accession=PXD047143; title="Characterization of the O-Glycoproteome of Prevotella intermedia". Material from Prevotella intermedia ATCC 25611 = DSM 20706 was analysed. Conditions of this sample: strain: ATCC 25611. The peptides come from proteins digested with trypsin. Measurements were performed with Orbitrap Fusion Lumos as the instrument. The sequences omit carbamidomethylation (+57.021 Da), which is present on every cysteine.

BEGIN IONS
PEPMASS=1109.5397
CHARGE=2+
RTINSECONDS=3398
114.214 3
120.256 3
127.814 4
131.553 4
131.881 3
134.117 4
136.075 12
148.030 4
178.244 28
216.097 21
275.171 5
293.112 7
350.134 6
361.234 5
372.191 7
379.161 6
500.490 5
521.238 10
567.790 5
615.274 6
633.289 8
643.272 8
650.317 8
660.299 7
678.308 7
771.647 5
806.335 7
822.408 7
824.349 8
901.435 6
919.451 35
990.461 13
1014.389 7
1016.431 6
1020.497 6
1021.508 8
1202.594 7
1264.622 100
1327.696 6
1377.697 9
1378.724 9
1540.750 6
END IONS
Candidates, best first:
- TNYEGLYIPFTPTSIMDGAK: 0.99
Modified residues: none
Calculated mass: 2217.0664 Da
Mass error: -0.7 ppm
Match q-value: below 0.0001
Observed mass: 2217.065 Da
Peaks accounted for:
275.171  y3
521.238  y5
822.408  y8
919.451  y9
1020.497  y10
1264.622  y12
1377.697  y13
216.097  b2
379.161  b3
678.308  b6
372.191  y4-H2O
901.435  y9-H2O
660.299  b6-H2O
824.349  b7-NH3
650.317  a6
293.112  int. YE
350.134  int. YEG
136.075  immonium Y
1021.508  y10 iso1